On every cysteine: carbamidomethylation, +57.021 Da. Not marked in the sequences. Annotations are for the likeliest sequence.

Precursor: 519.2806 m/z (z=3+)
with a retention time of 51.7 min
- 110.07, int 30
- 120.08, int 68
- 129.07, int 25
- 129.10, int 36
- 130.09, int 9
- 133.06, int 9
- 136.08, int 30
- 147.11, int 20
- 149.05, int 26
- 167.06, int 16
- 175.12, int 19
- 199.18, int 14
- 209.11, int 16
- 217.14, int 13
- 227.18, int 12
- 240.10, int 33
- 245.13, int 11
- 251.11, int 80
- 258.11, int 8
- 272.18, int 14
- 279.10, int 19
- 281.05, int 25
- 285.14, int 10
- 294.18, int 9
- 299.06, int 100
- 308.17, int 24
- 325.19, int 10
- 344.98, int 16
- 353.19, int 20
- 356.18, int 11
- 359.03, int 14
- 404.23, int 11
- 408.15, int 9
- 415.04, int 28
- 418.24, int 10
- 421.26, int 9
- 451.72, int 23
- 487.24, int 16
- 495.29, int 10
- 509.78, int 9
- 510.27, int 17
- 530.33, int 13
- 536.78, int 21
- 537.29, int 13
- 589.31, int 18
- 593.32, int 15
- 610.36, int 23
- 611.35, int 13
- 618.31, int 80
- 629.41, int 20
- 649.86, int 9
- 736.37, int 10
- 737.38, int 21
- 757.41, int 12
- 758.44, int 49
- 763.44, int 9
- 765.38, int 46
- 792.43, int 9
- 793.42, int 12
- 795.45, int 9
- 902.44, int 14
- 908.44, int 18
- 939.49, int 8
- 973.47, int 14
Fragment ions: 110.07 is imm. H | 120.08 is imm. F | 175.12 is y1 | 240.10 is b2-H2O | 258.11 is b2 | 308.17 is int. VAH | 353.19 is b3-H2O | 451.72 is y7++ | 487.24 is y8++ | 509.78 is b9-NH3++ | 536.78 is y9++ | 593.32 is y10++ | 618.31 is y5 | 649.86 is y11++ | 765.38 is y6 | 902.44 is y7 | 973.47 is y8
Top hit: EQLIVAHFPMQSR (0.99)
Modified residues: none; Molecular formula: C69H110N20O19S; Explained intensity: 34%; Bonds covered: 8 of 12; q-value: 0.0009; Protein's organism: Homo sapiens; Precursor neutral mass: 1554.820 Da; Residues whose order the peaks leave open: E1-Q2, P9-S12

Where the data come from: This sample is of Homo sapiens origin. The proteins had been digested by trypsin. Measured on Q Exactive (HCD).